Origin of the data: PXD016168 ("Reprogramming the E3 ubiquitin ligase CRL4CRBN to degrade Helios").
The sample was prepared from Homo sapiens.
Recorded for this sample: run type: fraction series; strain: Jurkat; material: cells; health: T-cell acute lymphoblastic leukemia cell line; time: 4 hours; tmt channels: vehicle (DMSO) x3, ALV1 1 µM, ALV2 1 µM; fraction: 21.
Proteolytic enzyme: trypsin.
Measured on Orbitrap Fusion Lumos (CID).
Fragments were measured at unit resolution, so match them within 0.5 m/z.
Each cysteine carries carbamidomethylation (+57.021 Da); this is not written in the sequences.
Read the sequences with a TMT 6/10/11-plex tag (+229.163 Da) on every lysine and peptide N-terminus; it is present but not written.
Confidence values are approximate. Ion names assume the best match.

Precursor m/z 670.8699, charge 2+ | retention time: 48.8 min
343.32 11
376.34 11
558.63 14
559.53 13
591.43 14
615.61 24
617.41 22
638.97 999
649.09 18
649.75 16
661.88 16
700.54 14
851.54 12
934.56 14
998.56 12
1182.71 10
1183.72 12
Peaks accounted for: 343.32 b1, 376.34 y1, 591.43 y3
Shortlist: {"LM(+15.99)MEQSK": 0.80, "LMM(+15.99)EQSK": 0.10}
The peaks do not settle the modification site.
Taxon: Homo sapiens; Observed mass: 1339.725 Da